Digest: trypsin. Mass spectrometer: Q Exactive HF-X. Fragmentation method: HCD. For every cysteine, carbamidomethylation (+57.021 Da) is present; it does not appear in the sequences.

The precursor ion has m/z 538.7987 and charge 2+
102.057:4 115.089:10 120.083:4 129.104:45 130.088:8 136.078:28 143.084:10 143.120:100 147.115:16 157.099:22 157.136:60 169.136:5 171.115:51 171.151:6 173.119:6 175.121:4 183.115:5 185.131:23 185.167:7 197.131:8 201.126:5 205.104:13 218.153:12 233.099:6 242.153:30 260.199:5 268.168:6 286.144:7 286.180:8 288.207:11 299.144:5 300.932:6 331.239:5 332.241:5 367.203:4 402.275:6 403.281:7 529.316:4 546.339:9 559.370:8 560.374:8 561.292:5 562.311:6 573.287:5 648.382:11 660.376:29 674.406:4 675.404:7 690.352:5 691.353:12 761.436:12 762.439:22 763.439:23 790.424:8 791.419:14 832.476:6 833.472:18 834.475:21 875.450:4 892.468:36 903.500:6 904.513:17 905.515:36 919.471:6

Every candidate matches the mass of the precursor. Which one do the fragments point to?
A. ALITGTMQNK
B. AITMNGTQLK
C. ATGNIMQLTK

Candidate B: AITMNGTQLK. The number of matched b and y ions is 3 for A, 7 for B and 1 for C.

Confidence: very high
Peak identities: y1 (147.115); y2 (260.199); y6 (660.376); y7 (791.419); y8 (892.468); b2 (185.131); b3 (286.180); y1-H2O (129.104); y1-NH3 (130.088); y8-NH3 (875.450); b3-H2O (268.168); a2 (157.136)